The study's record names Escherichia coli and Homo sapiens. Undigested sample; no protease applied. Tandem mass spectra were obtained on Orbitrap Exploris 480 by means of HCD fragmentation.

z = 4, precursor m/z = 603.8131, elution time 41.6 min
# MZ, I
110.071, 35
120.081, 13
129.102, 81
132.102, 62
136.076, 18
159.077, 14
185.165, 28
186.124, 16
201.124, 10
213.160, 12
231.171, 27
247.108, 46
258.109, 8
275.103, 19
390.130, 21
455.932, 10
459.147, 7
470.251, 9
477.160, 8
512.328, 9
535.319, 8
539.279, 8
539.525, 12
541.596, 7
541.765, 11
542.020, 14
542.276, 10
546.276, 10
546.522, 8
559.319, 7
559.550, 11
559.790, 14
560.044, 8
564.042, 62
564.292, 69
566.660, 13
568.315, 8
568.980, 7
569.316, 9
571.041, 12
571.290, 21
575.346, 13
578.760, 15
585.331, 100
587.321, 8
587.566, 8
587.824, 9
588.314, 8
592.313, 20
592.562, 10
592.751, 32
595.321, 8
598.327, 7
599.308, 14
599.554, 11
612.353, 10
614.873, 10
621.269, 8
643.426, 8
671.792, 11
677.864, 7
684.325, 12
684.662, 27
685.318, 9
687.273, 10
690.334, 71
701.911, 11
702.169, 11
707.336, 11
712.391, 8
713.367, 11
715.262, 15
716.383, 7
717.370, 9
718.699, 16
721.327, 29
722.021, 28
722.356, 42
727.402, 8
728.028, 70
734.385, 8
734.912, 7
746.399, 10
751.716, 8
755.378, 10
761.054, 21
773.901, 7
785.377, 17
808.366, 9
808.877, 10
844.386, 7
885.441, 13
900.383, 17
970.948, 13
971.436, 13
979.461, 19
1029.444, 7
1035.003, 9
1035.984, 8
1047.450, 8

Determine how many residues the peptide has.
The peptide is 22 residues long.

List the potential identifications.
(pyro)-QYDSTHGKFHGTVKAENGKLVI
Match probability: 0.99
Other contenders: n/a

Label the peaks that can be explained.
b19^3 690.334, b20^3 728.028, y1 132.102, a2 247.108, imm. H 110.071, b10^2 592.751, b13^2 721.327, y2 231.171, b3 390.130, b21^3 761.054, b2 275.103, imm. Y 136.076, b8 900.383, b14^2 785.377, b6 715.262, precursor-18^4 599.308, imm. F 120.081, b18^2 970.948, y16^3 566.660, y2-18 213.160, b12^2 671.792, precursor-17^4 599.554, a6 687.273, y17^3 612.353, y13^3 455.932, y12^2 614.873, b19^2 1035.003, HGKF internal 470.251, b11^2 621.269, b9 1047.450, b4 477.160, b9-18 1029.444, b4-18 459.147